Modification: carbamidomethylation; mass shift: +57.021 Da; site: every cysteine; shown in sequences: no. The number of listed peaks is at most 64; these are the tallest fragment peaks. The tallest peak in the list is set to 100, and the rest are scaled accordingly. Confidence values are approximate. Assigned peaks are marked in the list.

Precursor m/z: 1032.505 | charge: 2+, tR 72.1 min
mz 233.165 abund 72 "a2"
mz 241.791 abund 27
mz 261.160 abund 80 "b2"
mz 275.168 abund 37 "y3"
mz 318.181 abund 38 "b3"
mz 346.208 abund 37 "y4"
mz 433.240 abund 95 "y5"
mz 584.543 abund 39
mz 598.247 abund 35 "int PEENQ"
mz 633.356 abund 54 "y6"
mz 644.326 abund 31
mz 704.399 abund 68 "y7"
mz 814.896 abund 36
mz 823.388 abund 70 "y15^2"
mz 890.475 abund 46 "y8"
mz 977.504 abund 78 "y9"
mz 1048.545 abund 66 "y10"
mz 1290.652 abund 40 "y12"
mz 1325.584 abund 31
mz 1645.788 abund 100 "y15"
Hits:
- IFGTPEENQASWAK(+72.02)SAGAK (highly likely, 90%)
Modifications: lactylation on K14; Calculated mass: 2062.9960 Da; Explained intensity: 85%; Peptide ends: one end was not made by the enzyme

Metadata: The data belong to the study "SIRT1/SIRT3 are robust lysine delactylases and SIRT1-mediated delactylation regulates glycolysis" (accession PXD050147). Derived from Homo sapiens. Conditions of this sample: strain: HepG2; material: cells; health: hepatoblastoma; genotype: wild type; extract: lysine lactylation peptide enrichment (pan anti-Kla). Proteolytic enzyme: trypsin. Setup: Q Exactive HF, HCD.